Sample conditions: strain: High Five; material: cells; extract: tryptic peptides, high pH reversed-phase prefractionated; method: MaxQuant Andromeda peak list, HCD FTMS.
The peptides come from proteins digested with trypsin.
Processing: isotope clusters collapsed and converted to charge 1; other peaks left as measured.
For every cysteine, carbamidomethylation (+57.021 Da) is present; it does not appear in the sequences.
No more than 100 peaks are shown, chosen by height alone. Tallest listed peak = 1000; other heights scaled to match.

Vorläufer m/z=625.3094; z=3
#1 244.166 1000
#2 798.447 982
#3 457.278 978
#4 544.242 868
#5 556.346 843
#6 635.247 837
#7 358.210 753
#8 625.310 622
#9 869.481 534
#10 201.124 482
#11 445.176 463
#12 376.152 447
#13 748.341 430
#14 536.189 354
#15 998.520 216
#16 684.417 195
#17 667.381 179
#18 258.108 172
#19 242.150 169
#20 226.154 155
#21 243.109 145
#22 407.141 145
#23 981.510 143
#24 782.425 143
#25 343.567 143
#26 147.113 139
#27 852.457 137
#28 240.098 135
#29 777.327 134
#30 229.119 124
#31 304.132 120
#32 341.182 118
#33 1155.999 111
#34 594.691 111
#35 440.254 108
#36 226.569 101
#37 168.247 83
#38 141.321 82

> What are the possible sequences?
1. DLM(ox)CVLQEANQVVNPK [very high, 99%]

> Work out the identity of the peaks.
y_1 = 147.113, a_2 = 201.124, y_2-H2O = 226.154, b_2 = 229.119, internal-QE-H2O = 240.098, internal-LQ = 242.150, internal-NQ = 243.109, y_2 = 244.166, internal-QE = 258.108, y_3-NH3 = 341.182, y_3 = 358.210, b_3 = 376.152, internal-M(ox)CV = 407.141, y_4-NH3 = 440.254, y_4 = 457.278, b_4 = 536.189, y_5 = 556.346, precursor³⁺ = 625.310, b_5 = 635.247, y_6-NH3 = 667.381, y_6 = 684.417, b_6 = 748.341, y_7 = 798.447, y_8-NH3 = 852.457, y_8 = 869.481, y_9-NH3 = 981.510, y_9 = 998.520

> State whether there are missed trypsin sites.
It has none.

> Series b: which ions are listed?
b2, b3, b4, b5 and b6.